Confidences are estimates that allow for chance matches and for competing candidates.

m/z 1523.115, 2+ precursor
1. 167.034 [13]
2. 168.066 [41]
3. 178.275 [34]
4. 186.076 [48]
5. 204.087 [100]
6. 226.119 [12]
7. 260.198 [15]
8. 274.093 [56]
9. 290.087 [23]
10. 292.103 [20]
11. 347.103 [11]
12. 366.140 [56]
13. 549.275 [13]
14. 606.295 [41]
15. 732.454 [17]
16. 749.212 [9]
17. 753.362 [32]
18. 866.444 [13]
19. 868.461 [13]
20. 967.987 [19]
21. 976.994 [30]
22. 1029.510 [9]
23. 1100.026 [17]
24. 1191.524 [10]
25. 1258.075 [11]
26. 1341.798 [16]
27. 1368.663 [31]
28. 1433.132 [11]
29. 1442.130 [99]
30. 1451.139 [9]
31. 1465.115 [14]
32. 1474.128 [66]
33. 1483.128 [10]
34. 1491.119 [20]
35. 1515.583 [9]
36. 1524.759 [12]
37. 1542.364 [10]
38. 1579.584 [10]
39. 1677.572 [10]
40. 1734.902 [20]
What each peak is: none
Likeliest peptide: no confident match

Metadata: Species listed for the study: Saccharomyces cerevisiae and Homo sapiens. Sample conditions: extract: phosphopeptides (Fe(III)-IMAC enrichment). Mass spectrometer used: Orbitrap Fusion Lumos.